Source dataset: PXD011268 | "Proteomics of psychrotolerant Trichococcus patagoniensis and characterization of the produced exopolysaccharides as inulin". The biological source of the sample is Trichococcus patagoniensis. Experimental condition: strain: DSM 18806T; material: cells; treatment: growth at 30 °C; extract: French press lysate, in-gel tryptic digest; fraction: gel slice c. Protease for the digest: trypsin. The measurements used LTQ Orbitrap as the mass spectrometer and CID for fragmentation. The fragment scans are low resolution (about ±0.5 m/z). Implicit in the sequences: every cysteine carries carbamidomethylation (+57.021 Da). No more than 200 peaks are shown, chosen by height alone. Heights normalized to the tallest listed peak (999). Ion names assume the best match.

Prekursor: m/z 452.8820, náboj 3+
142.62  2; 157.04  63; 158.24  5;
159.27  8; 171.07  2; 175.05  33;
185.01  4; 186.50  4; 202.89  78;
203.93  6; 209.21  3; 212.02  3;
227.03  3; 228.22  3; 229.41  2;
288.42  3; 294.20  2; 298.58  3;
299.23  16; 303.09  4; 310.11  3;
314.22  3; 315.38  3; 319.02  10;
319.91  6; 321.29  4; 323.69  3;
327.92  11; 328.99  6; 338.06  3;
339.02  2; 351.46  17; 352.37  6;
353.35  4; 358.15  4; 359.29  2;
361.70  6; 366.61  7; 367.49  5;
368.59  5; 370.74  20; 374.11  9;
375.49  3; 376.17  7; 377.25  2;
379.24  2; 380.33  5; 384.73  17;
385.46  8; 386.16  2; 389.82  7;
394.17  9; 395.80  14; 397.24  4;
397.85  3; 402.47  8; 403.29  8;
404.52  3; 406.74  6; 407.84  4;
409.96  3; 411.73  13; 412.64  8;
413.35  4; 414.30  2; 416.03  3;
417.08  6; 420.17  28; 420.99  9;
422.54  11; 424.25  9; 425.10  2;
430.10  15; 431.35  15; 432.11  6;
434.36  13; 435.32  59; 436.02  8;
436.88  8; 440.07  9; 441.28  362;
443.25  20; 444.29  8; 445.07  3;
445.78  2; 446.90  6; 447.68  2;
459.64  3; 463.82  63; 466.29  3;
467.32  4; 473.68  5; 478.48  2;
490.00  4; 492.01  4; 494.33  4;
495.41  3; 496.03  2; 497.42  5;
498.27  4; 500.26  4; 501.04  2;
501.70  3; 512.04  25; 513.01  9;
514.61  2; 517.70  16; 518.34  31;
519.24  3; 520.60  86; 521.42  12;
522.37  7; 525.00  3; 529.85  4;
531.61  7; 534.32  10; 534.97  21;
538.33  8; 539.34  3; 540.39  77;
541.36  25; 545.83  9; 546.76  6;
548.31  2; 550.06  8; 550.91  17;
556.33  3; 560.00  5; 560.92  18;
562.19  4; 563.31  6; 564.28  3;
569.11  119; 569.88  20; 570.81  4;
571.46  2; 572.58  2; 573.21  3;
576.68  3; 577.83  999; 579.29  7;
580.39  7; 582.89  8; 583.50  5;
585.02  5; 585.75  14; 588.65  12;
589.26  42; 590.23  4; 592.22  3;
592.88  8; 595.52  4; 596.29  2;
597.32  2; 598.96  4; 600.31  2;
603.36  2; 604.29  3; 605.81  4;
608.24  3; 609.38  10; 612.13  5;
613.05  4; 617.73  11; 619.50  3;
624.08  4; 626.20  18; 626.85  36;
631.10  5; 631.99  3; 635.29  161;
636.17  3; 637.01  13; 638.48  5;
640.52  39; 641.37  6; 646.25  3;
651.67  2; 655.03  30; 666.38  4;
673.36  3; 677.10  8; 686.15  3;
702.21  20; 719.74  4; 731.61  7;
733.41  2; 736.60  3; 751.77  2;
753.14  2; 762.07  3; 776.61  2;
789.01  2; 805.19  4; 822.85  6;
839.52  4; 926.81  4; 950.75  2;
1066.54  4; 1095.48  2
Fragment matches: y5 (589.26) | y6 +I (702.21) | y8++ +SH (463.82) | y9++ +N (520.60) | y10++ +N (577.83) | y11++ +D (635.29) | b2 +SD (202.89) | b6 (655.03) | a2 (175.05) | y5 13C (590.23)
Peptide call: SDNNSHIAWQGK
Estimated confidence: high, 99%
Elemental formula: C57H85N19O20
Share of listed intensity explained: 44%
Organism: Trichococcus patagoniensis
Precursor neutral mass: 1355.624 Da
Order not shown by the fragments: S5-H6, A8-K12